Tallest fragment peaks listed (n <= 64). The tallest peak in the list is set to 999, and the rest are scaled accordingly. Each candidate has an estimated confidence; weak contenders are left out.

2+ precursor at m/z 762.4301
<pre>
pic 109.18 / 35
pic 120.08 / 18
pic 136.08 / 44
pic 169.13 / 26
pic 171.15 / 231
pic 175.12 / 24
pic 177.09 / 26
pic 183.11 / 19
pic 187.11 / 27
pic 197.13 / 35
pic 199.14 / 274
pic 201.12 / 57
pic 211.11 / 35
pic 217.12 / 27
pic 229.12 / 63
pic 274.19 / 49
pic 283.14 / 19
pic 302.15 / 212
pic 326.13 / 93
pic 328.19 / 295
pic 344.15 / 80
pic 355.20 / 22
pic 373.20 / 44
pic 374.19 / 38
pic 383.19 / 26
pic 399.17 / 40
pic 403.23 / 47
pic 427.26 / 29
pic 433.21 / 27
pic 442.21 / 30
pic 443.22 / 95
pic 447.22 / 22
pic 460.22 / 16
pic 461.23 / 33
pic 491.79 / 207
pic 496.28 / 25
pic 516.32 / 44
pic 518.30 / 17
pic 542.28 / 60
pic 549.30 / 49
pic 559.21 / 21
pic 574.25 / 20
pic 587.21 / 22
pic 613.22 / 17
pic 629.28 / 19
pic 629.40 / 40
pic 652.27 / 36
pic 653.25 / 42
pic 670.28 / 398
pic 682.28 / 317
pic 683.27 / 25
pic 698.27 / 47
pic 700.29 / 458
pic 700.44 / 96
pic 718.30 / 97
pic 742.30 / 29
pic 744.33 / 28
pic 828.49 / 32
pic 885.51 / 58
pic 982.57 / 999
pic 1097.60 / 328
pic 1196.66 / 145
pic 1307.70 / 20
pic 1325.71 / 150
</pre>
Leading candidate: VVEVDPGQALLEVR (very high)
PTMs: none | Calculated monoisotopic mass: 1522.8355 Da | Precursor error: +6.6 ppm | Matched intensity: 60% | Cleavages seen: 12 of 13 | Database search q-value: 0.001 | Precursor neutral mass: 1522.846 Da | Peptide ends: one end was not made by the enzyme
Assignments:
mz,ion
171.15,a2+
175.12,y1+
199.14,b2+
201.12,internal VE-CO
211.11,internal VE-H2O
229.12,internal VE
274.19,y2+
283.14,internal PGQ
326.13,internal EVD-H2O
328.19,b3+
344.15,internal EVD
403.23,y3+
427.26,b4+
443.22,internal VEVD
491.79,y9++
516.32,y4+
542.28,b5+
549.30,y10++
629.40,y5+
700.44,y6+
828.49,y7+
885.51,y8+
982.57,y9+
1097.60,y10+
1196.66,y11+
1307.70,y12-H2O+
1325.71,y12+

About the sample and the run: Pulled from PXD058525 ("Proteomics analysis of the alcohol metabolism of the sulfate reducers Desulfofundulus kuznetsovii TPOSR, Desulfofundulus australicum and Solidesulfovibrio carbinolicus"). Recorded for this sample: organism: Desulfofundulus kuznetsovii; strain: TPOSR; material: cells; genotype: wild type; treatment: electron donor: lactate (control); dose: 20 mM; time: mid-exponential phase; setting: 55 °C. Proteins were cut into peptides with trypsin. The peptide ions were fragmented by HCD; the mass spectrometer was Orbitrap Exploris 480.